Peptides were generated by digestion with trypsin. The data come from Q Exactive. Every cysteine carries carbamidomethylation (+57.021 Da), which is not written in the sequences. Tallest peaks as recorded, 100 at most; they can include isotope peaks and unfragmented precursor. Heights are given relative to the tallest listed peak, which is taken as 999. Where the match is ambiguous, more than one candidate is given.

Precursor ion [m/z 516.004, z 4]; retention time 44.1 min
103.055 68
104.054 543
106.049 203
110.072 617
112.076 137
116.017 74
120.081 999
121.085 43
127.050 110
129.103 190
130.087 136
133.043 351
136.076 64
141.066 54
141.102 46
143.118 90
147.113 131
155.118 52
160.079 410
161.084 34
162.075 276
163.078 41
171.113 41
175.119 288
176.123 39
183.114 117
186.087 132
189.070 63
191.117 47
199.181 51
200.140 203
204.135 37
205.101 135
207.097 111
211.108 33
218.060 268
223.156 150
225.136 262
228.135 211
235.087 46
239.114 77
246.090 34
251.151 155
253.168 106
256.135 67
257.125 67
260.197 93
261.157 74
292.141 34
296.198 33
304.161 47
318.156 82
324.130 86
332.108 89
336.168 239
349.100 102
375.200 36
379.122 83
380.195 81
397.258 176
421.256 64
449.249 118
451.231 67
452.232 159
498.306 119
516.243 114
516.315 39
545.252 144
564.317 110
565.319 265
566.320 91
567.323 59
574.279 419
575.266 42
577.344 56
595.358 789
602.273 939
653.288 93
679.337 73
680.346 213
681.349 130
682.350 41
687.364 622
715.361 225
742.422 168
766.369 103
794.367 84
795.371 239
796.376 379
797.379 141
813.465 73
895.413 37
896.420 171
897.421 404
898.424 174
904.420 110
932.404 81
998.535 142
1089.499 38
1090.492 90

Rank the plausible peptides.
{"IRDCGICGMGGAAFPTHIK": "99%"}

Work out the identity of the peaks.
immonium M 104.054; immonium H 110.072; immonium F 120.081; immonium F isotope 121.085; y1-H2O 129.103; y1-NH3 130.087; immonium C(cam) 133.043; y1 147.113; internal-GGA 186.087; internal-GMG 246.090; b2-NH3 253.168; internal-GGAA 257.125; y2 260.197; internal-PTH-H2O 318.156; internal-PTH 336.168; internal-CGM 349.100; y3 397.258; internal-PTHI 449.249; y4 498.306; b4 545.252; a5 574.279; y5-H2O 577.344; y5 595.358; b5 602.273; a6 687.364; b6 715.361; y6 742.422; y7 813.465; a8 904.420; b8 932.404; y10 998.535

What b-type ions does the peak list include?
b4, b5, b6 and b8.

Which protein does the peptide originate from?
Ion-translocating oxidoreductase complex subunit C (rnfC, A0A0B7GX01, Treponema phagedenis), residues 127 to 145.

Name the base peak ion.
m/z 120.081 is immonium F: the immonium ion of phenylalanine.